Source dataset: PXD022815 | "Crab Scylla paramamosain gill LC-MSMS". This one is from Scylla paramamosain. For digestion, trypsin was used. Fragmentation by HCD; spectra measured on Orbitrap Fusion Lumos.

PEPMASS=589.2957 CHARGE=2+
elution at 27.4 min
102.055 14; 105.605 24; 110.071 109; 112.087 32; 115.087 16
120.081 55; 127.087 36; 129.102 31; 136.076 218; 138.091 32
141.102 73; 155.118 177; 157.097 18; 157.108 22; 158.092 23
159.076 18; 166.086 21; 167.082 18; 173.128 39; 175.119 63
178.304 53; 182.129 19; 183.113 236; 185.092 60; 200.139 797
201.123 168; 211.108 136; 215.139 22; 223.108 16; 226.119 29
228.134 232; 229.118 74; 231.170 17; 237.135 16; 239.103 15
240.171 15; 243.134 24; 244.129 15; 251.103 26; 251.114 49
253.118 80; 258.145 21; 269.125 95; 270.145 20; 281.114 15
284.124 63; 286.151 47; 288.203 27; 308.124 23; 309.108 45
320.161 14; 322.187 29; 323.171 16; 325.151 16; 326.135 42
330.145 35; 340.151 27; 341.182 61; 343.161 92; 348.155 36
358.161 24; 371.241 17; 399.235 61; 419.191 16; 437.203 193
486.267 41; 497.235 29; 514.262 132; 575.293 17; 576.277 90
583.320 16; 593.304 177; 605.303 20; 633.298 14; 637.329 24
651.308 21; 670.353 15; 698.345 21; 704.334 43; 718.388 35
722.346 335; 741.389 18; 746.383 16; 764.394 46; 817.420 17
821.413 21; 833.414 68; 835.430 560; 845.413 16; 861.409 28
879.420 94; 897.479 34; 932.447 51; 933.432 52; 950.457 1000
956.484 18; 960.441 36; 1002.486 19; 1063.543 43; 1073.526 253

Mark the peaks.
950.457,y_8
200.139,a_2
835.430,y_7
722.346,y_6
228.134,b_2
136.076,imm(Y)
437.203,y_4
593.304,y_5
201.123,internal-LD-CO
211.108,b_2-NH3
514.262,internal-DIER
343.161,b_3
576.277,y_5-NH3
253.118,y_2
229.118,internal-LD
399.235,internal-IER
185.092,internal-PS
933.432,y_8-NH3
932.447,y_8-H2O
286.151,internal-ER
704.334,y_6-H2O
1063.543,y_9
326.135,b_3-NH3
348.155,internal-PSY
330.145,internal-PSY-H2O
112.087,imm(R-NH3)
340.151,y_3
251.103,internal-SY
358.161,internal-DIE
243.134,internal-IE
215.139,internal-IE-CO
821.413,b_7-NH3
157.097,internal-PS-CO
741.389,b_6
167.082,internal-PS-H2O
817.420,y_7-H2O
575.293,y_5-H2O
325.151,b_3-H2O
223.108,internal-SY-CO
419.191,y_4-H2O
102.055,imm(E)

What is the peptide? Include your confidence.
1. NLDIERPSYA	high